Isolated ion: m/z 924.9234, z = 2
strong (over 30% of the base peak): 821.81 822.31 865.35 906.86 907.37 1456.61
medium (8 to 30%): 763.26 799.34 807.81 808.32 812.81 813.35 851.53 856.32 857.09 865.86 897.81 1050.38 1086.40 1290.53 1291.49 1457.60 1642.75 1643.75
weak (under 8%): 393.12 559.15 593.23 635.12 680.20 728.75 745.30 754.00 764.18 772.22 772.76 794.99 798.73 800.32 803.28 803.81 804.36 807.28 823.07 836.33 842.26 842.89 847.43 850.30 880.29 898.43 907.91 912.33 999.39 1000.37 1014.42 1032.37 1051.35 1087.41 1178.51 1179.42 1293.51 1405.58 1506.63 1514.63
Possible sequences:
1) GWVTDGFSSLKDYWST [99%]
Molecular formula: C86H117N19O27; Calculated mass: 1847.8366 Da; Matched intensity: 49%; Bonds covered: 13 of 15; Source protein: Apolipoprotein C-III (APOC3, P02656); Location: 61-76; Species: Homo sapiens; Neutral mass: 1847.832 Da; Specificity: one end was not made by the enzyme
Matched peaks:
y3	393.12
y6	799.34
y7	912.33
y8	999.39
y9	1086.40
y11	1290.53
y12	1405.58
y13	1506.63
y13²⁺	754.00
y14²⁺	803.28
b5	559.15
b7	763.26
b8	850.30
b10	1050.38
b11	1178.51
b12	1293.51
b13	1456.61
b14	1642.75
b14²⁺	821.81
b15²⁺	865.35
b7-H2O	745.30
b10-H2O	1032.37
b14-H2O²⁺	812.81
b15-H2O²⁺	856.32
b7 isotope	764.18
y6 isotope	800.32
y8 isotope	1000.37
b10 isotope	1051.35
y9 isotope	1087.41
b11 isotope	1179.42
y11 isotope	1291.49
b13 isotope	1457.60
b14 isotope	1643.75

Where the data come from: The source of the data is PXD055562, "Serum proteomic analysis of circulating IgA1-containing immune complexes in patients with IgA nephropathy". The sample derives from Homo sapiens. Experimental condition: material: blood serum; extract: IgA1 immune complex fraction. The sample was digested using trypsin. Recorded on LTQ Orbitrap Velos. Expect fragment mass errors of up to 0.5 m/z.